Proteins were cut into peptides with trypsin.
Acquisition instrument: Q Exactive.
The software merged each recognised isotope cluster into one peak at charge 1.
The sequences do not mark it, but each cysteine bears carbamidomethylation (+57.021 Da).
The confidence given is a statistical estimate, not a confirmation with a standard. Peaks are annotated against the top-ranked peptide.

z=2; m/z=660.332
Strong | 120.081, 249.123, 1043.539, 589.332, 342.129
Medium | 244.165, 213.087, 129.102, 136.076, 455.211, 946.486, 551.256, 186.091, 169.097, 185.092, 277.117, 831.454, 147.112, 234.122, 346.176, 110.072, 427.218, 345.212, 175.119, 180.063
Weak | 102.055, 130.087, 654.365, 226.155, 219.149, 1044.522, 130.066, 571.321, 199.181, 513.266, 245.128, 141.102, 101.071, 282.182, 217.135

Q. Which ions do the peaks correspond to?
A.
y1 +K 147.11
y2 +P 244.17
y3 +T 345.21
y5 +PF 589.33
y7 +EI 831.45
y8 +D 946.49
y9 +P 1043.54
b2 +FE 277.12
y1-H2O 129.10
y1-NH3 130.09
y2-H2O 226.16
y5-H2O 571.32
y9-H2O++ 513.27
a2 249.12
a3 346.18
int(PD-CO) 185.09
int(PD) 213.09
int(PF-CO) 217.14
int(PF) 245.13
int(EPD) 342.13
int(PDEI) 455.21
immonium E 102.06
immonium F 120.08

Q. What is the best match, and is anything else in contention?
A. FEPDEIPFTPK
Confidence in the match: confident, 99%
Other possibilities: none

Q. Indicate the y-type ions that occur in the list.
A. y1, y2, y3, y5, y7, y8 and y9.

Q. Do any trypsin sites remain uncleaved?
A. None present.